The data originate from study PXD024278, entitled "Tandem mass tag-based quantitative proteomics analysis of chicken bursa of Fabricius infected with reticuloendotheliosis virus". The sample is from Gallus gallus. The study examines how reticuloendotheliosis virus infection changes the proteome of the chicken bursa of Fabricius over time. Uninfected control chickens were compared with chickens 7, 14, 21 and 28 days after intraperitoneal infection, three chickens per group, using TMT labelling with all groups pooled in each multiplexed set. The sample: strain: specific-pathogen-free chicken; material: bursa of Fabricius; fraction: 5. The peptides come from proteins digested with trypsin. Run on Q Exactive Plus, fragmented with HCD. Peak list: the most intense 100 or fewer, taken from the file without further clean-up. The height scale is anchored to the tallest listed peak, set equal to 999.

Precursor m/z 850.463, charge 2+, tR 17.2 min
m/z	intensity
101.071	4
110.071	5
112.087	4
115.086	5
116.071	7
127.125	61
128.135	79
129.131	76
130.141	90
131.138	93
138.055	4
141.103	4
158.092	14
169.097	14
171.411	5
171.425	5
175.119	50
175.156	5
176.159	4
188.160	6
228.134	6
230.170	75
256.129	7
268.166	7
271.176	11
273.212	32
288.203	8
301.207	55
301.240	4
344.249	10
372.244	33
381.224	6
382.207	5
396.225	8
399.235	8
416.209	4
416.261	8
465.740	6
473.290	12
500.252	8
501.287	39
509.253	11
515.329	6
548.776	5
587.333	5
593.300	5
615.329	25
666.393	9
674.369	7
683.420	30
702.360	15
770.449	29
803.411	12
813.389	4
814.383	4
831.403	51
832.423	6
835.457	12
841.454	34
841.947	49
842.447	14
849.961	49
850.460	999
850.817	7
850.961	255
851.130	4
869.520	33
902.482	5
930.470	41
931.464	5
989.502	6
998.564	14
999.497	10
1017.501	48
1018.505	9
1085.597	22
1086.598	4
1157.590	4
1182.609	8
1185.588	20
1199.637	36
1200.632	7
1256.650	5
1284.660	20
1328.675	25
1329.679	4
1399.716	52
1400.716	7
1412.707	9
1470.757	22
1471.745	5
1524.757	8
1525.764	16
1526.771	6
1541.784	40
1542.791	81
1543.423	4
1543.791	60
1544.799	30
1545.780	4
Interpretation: [TMT6plex]-AAENSEVSPAVQLR
Certainty: very strong
Not ruled out: none
Mods: a TMT 6/10/11-plex tag on the N-terminus
Chemical formula: C69[13C]4H123N20[15N]O25
Explained intensity: 85%
Bond coverage: 12 of 13
Residues whose order the peaks leave open: P9-A10
Annotation: 175.12 y1, 288.20 y2, 416.26 y3, 515.33 y4, 683.42 y6, 770.45 y7, 869.52 y8, 998.56 y9, 1085.60 y10, 1199.64 y11, 1328.68 y12, 1399.72 y13, 301.21 b1, 372.24 b2, 501.29 b3, 615.33 b4, 702.36 b5, 831.40 b6, 930.47 b7, 1017.50 b8, 1185.59 b10, 1284.66 b11, 1412.71 b12, 158.09 y1-NH3, 271.18 y2-NH3, 399.24 y3-NH3, 666.39 y6-NH3, 1182.61 y11-NH3, 813.39 b6-H2O, 814.38 b6-NH3, 999.50 b8-H2O, 273.21 a1, 344.25 a2, 473.29 a3, 587.33 a4, 674.37 a5, 803.41 a6, 902.48 a7, 989.50 a8, 841.45 precursor-H2O++, 841.95 precursor-NH3++, 850.46 precursor++, 141.10 int PA-CO, 169.10 int PA, 228.13 int VQ, 256.13 int SPA, 268.17 int PAV, 396.23 int PAVQ, 101.07 Imm-Q, 112.09 Imm-R-NH3, 230.17 whole tag, 127.13 reporter, 128.14 reporter, 129.13 reporter, 130.14 reporter, 131.14 reporter, 842.45 precursor-NH3++ iso1, 850.96 precursor++ iso1, 1018.51 b8 iso1, 1086.60 y10 iso1, 1200.63 y11 iso1, 1329.68 y12 iso1, 1400.72 y13 iso1